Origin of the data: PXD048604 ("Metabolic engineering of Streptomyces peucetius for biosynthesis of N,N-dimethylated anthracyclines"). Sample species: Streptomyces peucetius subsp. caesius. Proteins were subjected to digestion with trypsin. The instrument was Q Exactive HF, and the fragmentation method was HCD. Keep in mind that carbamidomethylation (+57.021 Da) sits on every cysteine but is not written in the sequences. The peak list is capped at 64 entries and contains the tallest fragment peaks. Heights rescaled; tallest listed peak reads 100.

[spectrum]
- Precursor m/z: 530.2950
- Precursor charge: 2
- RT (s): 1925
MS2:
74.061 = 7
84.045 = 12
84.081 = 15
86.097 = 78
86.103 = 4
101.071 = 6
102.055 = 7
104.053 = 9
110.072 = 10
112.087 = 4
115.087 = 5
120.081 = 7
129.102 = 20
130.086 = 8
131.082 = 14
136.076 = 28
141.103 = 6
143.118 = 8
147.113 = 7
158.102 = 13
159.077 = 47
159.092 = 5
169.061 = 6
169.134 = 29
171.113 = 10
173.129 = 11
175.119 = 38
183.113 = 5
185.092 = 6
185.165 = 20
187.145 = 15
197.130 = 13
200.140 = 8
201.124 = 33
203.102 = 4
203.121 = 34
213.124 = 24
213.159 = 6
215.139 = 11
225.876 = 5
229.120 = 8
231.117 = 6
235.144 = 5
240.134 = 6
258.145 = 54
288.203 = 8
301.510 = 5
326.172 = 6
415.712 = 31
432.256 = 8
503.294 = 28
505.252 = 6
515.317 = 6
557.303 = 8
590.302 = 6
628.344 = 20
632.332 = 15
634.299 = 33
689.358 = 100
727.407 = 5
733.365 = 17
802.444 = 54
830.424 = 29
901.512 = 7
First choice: SAVIGEAGSLR
Certainty: 0.99
Chemical formula: C44H78N14O16
Calculated monoisotopic mass: 1058.5720 Da
Precursor error: +3.2 ppm
Explained intensity: 54%
Bonds covered: 8 of 10
Protein: Isocitrate dehydrogenase [NADP] (OGH68_02870, A0ABY6I0M4)
Species: Streptomyces peucetius
Neutral mass: 1058.575 Da
Stretches of unproven order: S1-A2, G8-S9
Matched peaks: 84.045 (E-H2O immonium), 86.097 (L/I immonium), 102.055 (E immonium), 112.087 (R-NH3 immonium), 131.082 (a2), 143.118 (int(AV-CO)), 159.077 (b2), 171.113 (int(AV)), 173.129 (int(SL-CO)), 175.119 (y1), 183.113 (int(SL-H2O)), 185.165 (int(VI-CO)), 201.124 (int(SL)), 213.159 (int(VI)), 240.134 (b3-H2O), 258.145 (b3), 288.203 (y2), 432.256 (y4), 503.294 (y5), 632.332 (y6), 689.358 (y7), 802.444 (y8), 901.512 (y9)